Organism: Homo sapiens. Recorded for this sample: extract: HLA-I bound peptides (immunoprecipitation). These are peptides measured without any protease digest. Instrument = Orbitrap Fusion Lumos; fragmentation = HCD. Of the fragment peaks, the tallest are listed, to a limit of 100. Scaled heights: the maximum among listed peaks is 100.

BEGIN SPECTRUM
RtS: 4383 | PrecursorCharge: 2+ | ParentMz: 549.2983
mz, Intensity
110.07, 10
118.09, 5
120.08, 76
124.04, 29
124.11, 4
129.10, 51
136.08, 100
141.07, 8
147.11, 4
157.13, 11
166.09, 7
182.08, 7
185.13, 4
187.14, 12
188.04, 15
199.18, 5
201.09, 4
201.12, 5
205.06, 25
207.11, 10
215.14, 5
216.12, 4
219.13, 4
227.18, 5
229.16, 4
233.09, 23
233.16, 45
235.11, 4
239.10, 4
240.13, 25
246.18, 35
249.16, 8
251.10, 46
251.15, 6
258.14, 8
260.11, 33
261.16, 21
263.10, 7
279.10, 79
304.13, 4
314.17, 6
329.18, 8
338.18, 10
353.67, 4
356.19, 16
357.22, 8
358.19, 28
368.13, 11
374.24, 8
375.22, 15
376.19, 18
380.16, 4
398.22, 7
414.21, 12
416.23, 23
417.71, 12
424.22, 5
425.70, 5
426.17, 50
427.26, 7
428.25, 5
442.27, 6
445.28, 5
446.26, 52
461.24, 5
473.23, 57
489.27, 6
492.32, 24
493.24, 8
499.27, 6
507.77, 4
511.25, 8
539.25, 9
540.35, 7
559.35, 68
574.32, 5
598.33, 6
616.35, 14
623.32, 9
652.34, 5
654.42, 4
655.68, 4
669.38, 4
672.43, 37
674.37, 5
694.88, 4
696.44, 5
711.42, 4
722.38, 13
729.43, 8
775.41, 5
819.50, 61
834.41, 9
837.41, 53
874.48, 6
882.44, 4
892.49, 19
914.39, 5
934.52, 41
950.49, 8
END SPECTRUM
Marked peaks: 118.09 = y1 +V, 246.18 = y2 +K, 375.22 = y3 +E, 446.26 = y4 +A, 559.35 = y5 +I, 672.43 = y6 +L, 819.50 = y7 +F, 934.52 = y8 +D, 279.10 = b2 +YD, 426.17 = b3 +F, 539.25 = b4 +L, 652.34 = b5 +I, 229.16 = y2-NH3, 357.22 = y3-H2O, 428.25 = y4-H2O, 654.42 = y6-H2O, 834.41 = b7-H2O, 251.10 = a2, 511.25 = a4, 157.13 = internal-IA-CO, 185.13 = internal-IA, 199.18 = internal-LI-CO, 201.09 = internal-AE, 227.18 = internal-LI, 233.16 = internal-FL-CO, 235.11 = internal-DF-CO, 240.13 = internal-EK-H2O, 258.14 = internal-EK, 261.16 = internal-FL, 263.10 = internal-DF, 314.17 = internal-IAE, 329.18 = internal-AEK, 374.24 = internal-FLI, 376.19 = internal-DFL, 427.26 = internal-LIAE, 442.27 = internal-IAEK, 445.28 = internal-FLIA, 489.27 = internal-DFLI, 120.08 = immonium F, 136.08 = immonium Y
Candidate: YDFLIAEKV - 99%
Elemental formula: C53H80N10O15; Monoisotopic mass: 1096.5805 Da; Precursor error: +1.4 ppm; Share of listed intensity explained: 57%; Organism: Homo sapiens